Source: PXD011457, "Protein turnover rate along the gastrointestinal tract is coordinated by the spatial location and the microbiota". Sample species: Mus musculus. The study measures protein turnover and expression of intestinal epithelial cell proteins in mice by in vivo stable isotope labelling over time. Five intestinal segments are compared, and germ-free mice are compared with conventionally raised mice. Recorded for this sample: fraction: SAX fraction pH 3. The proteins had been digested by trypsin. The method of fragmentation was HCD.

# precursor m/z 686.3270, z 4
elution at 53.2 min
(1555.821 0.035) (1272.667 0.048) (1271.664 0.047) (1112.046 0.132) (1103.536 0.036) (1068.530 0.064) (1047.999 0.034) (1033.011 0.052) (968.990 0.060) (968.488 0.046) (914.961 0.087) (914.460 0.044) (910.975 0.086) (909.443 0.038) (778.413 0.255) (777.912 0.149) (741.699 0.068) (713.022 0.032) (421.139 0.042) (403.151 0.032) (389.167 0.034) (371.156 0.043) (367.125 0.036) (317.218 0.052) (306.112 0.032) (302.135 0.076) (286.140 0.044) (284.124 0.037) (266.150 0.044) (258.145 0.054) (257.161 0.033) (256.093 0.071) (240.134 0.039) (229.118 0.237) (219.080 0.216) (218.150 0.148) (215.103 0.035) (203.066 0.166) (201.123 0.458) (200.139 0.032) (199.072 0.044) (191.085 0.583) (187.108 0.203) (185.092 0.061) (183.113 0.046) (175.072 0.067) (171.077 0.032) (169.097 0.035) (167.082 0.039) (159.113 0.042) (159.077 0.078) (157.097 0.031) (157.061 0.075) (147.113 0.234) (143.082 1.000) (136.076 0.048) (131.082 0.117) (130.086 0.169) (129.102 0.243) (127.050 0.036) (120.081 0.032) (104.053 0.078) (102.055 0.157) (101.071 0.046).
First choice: SMSDVSAEDVQNLRQVRYEEMQK
Confidence in the match: 90%
PTMs: none; Theoretical neutral mass: 2741.2749 Da; Precursor error: +1.5 ppm; Share of listed intensity explained: 39%; Bonds covered: 9 of 22; Source protein: LIM domain only 7 (Lmo7, A0AAQ4VMW3); Measured neutral mass: 2741.279 Da; Order not shown by the fragments: S1-M2, V10-Q22
Peak labels:
(1555.821 0.035)(?) (1272.667 0.048)(?) (1271.664 0.047)(?) (1112.046 0.132)(y(18)(2+)) (1103.536 0.036)(y(18)-NH3(2+)) (1068.530 0.064)(y(17)(2+)) (1047.999 0.034)(?) (1033.011 0.052)(y(16)(2+)) (968.990 0.060)(y(15)(2+) iso1) (968.488 0.046)(y(15)(2+)) (914.961 0.087)(?) (914.460 0.044)(?) (910.975 0.086)(y(14)(2+)) (909.443 0.038)(?) (778.413 0.255)(?) (777.912 0.149)(?) (741.699 0.068)(y(18)(3+)) (713.022 0.032)(?) (421.139 0.042)(b(4)) (403.151 0.032)(?) (389.167 0.034)(internal SDVS) (371.156 0.043)(?) (367.125 0.036)(?) (317.218 0.052)(?) (306.112 0.032)(b(3)) (302.135 0.076)(internal SDV) (286.140 0.044)(?) (284.124 0.037)(internal SDV-H2O) (266.150 0.044)(?) (258.145 0.054)(y(2)-NH3) (257.161 0.033)(y(2)-H2O) (256.093 0.071)(?) (240.134 0.039)(?) (229.118 0.237)(?) (219.080 0.216)(b(2)) (218.150 0.148)(?) (215.103 0.035)(?) (203.066 0.166)(?) (201.123 0.458)(?) (200.139 0.032)(?) (199.072 0.044)(?) (191.085 0.583)(a(2)) (187.108 0.203)(?) (185.092 0.061)(?) (183.113 0.046)(?) (175.072 0.067)(?) (171.077 0.032)(?) (169.097 0.035)(?) (167.082 0.039)(?) (159.113 0.042)(?) (159.077 0.078)(?) (157.097 0.031)(?) (157.061 0.075)(?) (147.113 0.234)(y(1)) (143.082 1.000)(?) (136.076 0.048)(immonium Y) (131.082 0.117)(?) (130.086 0.169)(y(1)-NH3) (129.102 0.243)(y(1)-H2O) (127.050 0.036)(?) (120.081 0.032)(?) (104.053 0.078)(immonium M) (102.055 0.157)(immonium E) (101.071 0.046)(immonium Q).